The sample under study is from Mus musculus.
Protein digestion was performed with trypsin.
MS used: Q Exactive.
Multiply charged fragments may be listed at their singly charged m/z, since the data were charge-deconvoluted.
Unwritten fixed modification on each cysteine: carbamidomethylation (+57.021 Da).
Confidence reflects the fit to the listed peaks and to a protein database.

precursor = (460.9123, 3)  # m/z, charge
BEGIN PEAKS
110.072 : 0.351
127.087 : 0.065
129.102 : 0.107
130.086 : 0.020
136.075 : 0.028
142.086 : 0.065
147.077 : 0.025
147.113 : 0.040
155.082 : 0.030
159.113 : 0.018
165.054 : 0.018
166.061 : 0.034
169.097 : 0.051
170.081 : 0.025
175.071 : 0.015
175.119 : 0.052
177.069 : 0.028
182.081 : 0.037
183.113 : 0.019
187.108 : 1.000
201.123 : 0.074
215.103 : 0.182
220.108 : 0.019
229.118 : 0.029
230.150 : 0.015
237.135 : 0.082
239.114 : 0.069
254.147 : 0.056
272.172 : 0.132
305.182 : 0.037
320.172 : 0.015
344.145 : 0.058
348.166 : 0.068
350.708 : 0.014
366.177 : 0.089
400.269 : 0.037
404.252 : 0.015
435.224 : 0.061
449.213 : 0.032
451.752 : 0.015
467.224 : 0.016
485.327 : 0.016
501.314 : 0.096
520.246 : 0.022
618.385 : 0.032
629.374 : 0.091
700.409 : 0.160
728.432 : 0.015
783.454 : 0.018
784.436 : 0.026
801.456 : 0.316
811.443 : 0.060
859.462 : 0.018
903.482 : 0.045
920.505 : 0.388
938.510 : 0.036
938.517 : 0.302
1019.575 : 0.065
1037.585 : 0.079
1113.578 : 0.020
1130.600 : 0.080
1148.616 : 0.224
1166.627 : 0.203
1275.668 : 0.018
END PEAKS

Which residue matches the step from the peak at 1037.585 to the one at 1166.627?
The gap amounts to 129.042; the matching residue is glutamate (E) at residue mass 129.043.

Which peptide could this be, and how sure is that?
DVEVHTAQTKPR
Confidence: 99%

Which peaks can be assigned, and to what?
110.07 immonium H | 175.12 y1+ | 187.11 a2+ | 201.12 int VE-CO | 215.10 b2+ | 229.12 int VE | 230.15 int TK | 237.14 int VH | 239.11 int HT | 272.17 y2+ | 344.15 b3+ | 348.17 int EVH-H2O | 350.71 y6++ | 366.18 int EVH | 400.27 y3+ | 467.22 int EVHT | 501.31 y4+ | 629.37 y5+ | 700.41 y6+ | 783.45 y7-H2O+ | 784.44 y7-NH3+ | 801.46 y7+ | 920.51 y8-H2O+ | 938.52 y8+ | 1019.58 y9-H2O+ | 1037.59 y9+ | 1148.62 y10-H2O+ | 1166.63 y10+

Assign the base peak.
m/z: 187.108 | Ion: a2+ | Description: the first 2 residues (DV), charge 1+, minus CO

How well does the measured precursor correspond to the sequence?
Referenced to the computed m/z of 460.9125, the error is -0.5 ppm.